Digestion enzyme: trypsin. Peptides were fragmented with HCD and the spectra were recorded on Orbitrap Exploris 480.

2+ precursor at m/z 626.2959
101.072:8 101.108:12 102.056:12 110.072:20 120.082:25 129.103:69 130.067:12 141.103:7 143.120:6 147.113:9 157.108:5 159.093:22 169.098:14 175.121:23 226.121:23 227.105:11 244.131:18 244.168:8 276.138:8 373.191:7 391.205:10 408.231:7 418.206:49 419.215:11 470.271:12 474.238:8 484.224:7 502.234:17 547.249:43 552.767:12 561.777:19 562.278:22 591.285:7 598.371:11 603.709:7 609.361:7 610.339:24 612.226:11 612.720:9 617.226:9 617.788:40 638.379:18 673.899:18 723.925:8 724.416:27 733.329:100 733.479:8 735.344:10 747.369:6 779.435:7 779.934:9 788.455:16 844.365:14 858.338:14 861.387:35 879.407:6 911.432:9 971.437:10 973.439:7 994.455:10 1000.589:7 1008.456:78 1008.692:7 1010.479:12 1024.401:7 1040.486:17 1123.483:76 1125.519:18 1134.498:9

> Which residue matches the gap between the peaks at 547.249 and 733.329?
The difference is 186.080, which corresponds to tryptophan (W), residue mass 186.079.

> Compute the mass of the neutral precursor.
Computed: 1250.577 Da. Method: (m/z − 1.00728) × 2.

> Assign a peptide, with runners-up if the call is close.
1) KDFQWEGGRE (99%)

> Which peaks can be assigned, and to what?
immonium Q 101.072, a1 101.108, immonium E 102.056, immonium F 120.082, immonium W 159.093, b2-H2O 226.121, b2-NH3 227.105, b2 244.131, b3-H2O 373.191, y4 418.206, b4-NH3 502.234, y5 547.249, b9^2 552.767, precursor-NH3^2 617.788, y6 733.329, y7-NH3 844.365, y7 861.387, y8 1008.456, y9 1123.483

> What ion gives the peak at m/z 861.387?
The annotation at m/z 861.387 is y7, which stands for the last 7 residues (QWEGGRE), charge 1+.

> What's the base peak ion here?
That peak, m/z 733.329, is y6: the last 6 residues (WEGGRE), charge 1+.